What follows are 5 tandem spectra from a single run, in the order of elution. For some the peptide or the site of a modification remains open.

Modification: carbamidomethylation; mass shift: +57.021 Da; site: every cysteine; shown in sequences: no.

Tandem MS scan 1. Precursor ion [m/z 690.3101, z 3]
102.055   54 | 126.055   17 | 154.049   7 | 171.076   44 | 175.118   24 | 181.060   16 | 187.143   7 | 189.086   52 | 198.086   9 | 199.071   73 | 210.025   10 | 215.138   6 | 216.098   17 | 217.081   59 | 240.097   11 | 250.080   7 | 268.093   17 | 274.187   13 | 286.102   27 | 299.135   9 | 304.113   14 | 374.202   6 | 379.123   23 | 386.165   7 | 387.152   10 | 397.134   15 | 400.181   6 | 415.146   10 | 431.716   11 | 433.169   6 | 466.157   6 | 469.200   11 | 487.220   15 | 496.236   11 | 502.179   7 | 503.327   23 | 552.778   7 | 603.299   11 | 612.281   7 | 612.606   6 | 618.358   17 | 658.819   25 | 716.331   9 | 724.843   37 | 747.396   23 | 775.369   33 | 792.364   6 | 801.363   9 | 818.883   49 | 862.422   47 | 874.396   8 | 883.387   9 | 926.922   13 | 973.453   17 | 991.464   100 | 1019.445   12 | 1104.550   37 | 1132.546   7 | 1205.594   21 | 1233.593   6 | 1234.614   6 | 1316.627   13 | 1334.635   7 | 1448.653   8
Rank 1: ESSESTNT(fo)TIEDEDTKVR
Posterior probability: 80%
Alternatives: ESSESTNTT(fo)IEDEDTKVR (5%)
Localization is not certain.
Fragment matches for the leading candidate: 102.06: a1; 175.12: y1; 187.14: TI-28 internal; 189.09: a2; 198.09: TN-18 internal; 199.07: b2-18; 215.14: TI internal; 216.10: TN internal; 217.08: b2; 274.19: y2; 286.10: b3-18; 304.11: b3; 374.20: y6^2; 415.15: b4-18; 431.72: y7^2; 496.24: y8^2; 502.18: b5-18; 503.33: y4; 552.78: y9^2; 603.30: y10^2; 618.36: y5; 658.82: y11-18^2; 716.33: y12-17^2; 724.84: y12^2; 747.40: y6; 775.37: y13^2; 818.88: y14^2; 862.42: y7; 874.40: y15-18^2; 926.92: y16^2; 973.45: y8-18; 991.46: y8; 1104.55: y9; 1205.59: y10; 1316.63: y11-18; 1334.64: y11

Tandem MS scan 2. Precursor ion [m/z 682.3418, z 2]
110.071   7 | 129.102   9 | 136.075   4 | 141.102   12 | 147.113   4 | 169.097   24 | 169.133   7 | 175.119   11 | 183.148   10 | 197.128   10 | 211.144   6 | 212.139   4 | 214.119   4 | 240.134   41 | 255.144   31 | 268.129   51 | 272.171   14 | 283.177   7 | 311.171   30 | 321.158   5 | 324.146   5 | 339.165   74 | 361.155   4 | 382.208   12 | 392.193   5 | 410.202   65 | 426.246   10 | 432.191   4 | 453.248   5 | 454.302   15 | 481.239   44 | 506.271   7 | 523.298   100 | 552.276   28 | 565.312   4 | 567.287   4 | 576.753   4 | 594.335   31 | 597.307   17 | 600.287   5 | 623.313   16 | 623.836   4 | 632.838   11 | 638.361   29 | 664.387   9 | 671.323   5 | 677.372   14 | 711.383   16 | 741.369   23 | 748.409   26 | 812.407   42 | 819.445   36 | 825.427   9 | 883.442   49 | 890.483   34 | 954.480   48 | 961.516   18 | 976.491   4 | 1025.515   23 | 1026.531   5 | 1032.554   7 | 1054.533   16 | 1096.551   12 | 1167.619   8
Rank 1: (fo)-AAPAAAAAM(ox)APPGPR
Posterior probability: 90%
Fragment matches: 141.10: AP-28 internal; 169.10: AP internal; 175.12: y1; 214.12: AAA internal; 240.13: a3; 255.14: y2-17; 268.13: b3; 272.17: y2; 311.17: a4; 321.16: b4-18; 339.17: b4; 361.16: AAAM(ox) internal; 382.21: a5; 392.19: b5-18; 410.20: b5; 426.25: y4; 453.25: a6; 481.24: b6; 506.27: y5-17; 523.30: y5; 552.28: b7; 565.31: y13-64^2; 594.34: y6; 597.31: y13^2; 623.31: b8; 677.37: y7-64; 741.37: y7; 748.41: y8-64; 812.41: y8; 819.45: y9-64; 883.44: y9; 890.48: y10-64; 954.48: y10; 961.52: y11-64; 1025.52: y11; 1026.53: y11+i; 1032.55: y12-64; 1096.55: y12

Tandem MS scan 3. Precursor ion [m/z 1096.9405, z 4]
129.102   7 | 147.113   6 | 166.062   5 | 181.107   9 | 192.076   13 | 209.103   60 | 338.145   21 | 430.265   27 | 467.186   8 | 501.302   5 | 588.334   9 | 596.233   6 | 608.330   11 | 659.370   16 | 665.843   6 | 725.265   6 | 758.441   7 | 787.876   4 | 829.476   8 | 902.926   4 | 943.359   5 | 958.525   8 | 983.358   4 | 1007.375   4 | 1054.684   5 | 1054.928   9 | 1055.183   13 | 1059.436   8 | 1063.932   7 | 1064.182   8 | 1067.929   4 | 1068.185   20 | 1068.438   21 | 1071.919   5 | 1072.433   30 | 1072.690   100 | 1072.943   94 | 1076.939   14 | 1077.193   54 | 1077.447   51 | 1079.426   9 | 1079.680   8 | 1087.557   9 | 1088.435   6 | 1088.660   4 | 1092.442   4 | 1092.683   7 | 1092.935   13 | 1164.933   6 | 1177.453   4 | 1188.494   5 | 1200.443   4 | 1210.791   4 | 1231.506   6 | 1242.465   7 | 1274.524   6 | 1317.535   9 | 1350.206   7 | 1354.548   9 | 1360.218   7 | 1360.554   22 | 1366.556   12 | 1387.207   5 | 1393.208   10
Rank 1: AHEEEEEEEEENRDEEEGEAT(ph)TEEDDKEEAVASAPSVK
Posterior probability: 70%
Alternatives: AHEEEEEEEEENRDEEEGEATT(ph)EEDDKEEAVASAPSVK (25%)
Localization is not certain.
Fragment matches for the leading candidate: 129.10: y1-18; 147.11: y1; 181.11: a2; 209.10: b2; 338.15: b3; 430.27: y4; 467.19: b4; 501.30: y5; 588.33: y6; 596.23: b5; 608.33: y12^2; 659.37: y7; 665.84: y13^2; 725.27: b6; 758.44: y8; 787.88: y15^2; 829.48: y9; 902.93: y17^2; 958.53: y10; 983.36: b8; 1007.38: b16^2; 1072.43: precursor-98^4; 1072.69: precursor-98^4+i; 1072.94: precursor-98^4+2i; 1087.56: y11; 1092.44: precursor-18^4; 1092.68: precursor-17^4; 1092.94: precursor-17^4+i; 1164.93: b19^2; 1200.44: b20^2

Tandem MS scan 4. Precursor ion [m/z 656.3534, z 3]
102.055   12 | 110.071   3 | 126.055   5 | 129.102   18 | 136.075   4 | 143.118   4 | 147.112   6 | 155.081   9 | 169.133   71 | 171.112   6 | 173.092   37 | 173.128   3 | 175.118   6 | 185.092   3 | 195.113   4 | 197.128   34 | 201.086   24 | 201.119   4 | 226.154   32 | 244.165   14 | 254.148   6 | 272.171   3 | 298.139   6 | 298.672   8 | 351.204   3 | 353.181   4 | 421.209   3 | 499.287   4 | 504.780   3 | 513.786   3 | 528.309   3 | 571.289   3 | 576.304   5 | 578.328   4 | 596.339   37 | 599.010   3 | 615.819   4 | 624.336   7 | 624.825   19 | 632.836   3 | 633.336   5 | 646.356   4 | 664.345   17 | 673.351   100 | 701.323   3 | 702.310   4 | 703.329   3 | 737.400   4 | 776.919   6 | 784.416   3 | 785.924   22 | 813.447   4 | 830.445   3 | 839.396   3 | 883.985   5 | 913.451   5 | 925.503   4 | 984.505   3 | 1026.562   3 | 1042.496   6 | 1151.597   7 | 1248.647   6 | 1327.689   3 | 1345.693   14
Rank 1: AEPVPKPPPET(fo)TVPPGTPK
Posterior probability: 45%
Alternatives: AEPVPKPPPETT(fo)VPPGTPK (45%)
Localization is not certain.
Fragment matches for the leading candidate: 102.06: immonium E; 129.10: y1-18; 147.11: y1; 155.08: PG internal; 169.13: PV-28 internal; 173.09: a2; 173.13: TV-28 internal; 195.11: PP internal; 197.13: PV internal; 201.09: b2; 201.12: TV internal; 226.15: y2-18; 244.17: y2; 298.14: b3; 298.67: y6^2; 351.20: b7-18^2; 353.18: PPGT internal; 421.21: PPPE internal; 499.29: y5; 576.30: y11^2; 578.33: y6-18; 596.34: y6; 615.82: y12-18^2; 624.83: y12^2; 646.36: PKPPPE internal; 664.35: y13-18^2; 673.35: y13^2; 737.40: y14^2; 776.92: y15-18^2; 785.92: y15^2; 883.99: y17^2; 925.50: y9; 1151.60: y11; 1248.65: y12; 1327.69: y13-18; 1345.69: y13

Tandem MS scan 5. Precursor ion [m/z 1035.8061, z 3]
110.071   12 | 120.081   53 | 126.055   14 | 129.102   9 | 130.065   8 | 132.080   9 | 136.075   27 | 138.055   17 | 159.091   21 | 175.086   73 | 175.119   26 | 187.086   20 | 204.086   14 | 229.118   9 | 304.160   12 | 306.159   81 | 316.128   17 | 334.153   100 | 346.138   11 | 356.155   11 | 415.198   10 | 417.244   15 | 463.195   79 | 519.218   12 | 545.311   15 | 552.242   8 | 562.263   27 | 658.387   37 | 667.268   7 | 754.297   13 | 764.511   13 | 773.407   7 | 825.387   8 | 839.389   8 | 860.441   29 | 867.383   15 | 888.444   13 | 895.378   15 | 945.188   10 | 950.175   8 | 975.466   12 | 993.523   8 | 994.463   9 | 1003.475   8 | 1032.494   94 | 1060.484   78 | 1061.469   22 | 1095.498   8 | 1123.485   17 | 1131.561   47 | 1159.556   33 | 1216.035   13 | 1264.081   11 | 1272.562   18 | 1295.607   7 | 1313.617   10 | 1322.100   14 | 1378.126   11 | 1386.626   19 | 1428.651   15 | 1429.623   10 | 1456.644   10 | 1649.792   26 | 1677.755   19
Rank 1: FWEVISDEHGIDPS(fo)GNYVGDSDLQLER
Posterior probability: 70%
Alternatives: FWEVISDEHGIDPSGNYVGDS(fo)DLQLER (10%)
Localization is not certain.
Fragment matches for the leading candidate: 110.07: immonium H; 120.08: immonium F; 136.08: immonium Y; 159.09: immonium W; 175.12: y1; 229.12: EV internal; 304.16: y2; 306.16: a2; 316.13: WE internal; 334.15: b2; 415.20: WEV internal; 417.24: y3; 463.20: b3; 545.31: y4; 562.26: b4; 658.39: y5; 773.41: y6; 839.39: y15^2; 860.44: y7; 975.47: y8; 1032.49: y9; 1123.49: b20^2; 1131.56: y10; 1216.04: y22^2; 1272.56: y23^2; 1295.61: b11-18; 1313.62: b11; 1322.10: y24^2; 1378.13: y25-17^2; 1386.63: y25^2; 1428.65: b12; 1677.76: y15

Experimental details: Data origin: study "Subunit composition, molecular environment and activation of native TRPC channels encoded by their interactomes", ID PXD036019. The study covers Mus musculus and Rattus norvegicus. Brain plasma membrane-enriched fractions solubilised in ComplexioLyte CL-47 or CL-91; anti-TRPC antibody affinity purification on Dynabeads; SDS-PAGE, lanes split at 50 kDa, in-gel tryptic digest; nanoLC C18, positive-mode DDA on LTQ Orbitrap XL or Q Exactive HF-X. Experimental condition: material: brain plasma membrane-enriched fraction; genotype: TRPC1 knockout; treatment: affinity purification with anti-TRPC1 antibodies (1A+1B); extract: solubilised in ComplexioLyte CL-91. Digestion protease: trypsin.